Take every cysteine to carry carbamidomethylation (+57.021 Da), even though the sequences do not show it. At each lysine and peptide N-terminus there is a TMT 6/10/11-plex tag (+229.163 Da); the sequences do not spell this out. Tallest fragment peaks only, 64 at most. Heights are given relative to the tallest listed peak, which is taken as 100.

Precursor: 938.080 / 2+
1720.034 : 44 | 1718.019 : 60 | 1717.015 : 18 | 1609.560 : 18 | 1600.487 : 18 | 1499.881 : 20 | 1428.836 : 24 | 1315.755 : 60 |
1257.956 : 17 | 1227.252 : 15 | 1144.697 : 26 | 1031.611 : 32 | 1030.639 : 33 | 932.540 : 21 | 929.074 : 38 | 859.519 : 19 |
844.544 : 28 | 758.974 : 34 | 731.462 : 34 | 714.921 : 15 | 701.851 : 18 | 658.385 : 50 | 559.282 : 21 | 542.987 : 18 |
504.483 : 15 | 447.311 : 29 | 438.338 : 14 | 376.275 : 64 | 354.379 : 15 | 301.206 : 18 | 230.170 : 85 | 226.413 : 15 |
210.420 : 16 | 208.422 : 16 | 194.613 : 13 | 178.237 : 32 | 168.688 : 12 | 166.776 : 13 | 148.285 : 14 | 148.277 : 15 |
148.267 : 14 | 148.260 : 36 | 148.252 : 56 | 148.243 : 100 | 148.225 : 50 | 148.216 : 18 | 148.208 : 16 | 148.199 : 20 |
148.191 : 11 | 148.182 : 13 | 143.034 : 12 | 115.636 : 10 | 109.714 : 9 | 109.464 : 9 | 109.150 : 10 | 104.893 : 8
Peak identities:
- 376.275: y1
- 447.311: y2
- 731.462: y5
- 844.544: y6
- 1030.639: y8
- 758.974: y10(2+)
- 932.540: b4
- 1031.611: b5
- 1144.697: b6
- 1315.755: b8
- 658.385: b8(2+)
- 1428.836: b9
- 714.921: b9(2+)
- 1499.881: b10
- 929.074: precursor-H2O(2+)
- 230.170: intact tag
Sequences that fit:
#1 EKESVLGNLAK - secure, 99%
PTMs: only the fixed ones | Molecular formula: C75[13C]12H150N17[15N]3O24 | Share of listed intensity explained: 41% | Bonds covered: 8 of 10 | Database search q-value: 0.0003 | Neutral mass: 1874.145 Da

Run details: organism=Felis catus. Recorded for this sample: material: kidney cortex. Enzyme: trypsin. The mass spectrometer used for acquisition was Orbitrap Fusion Lumos.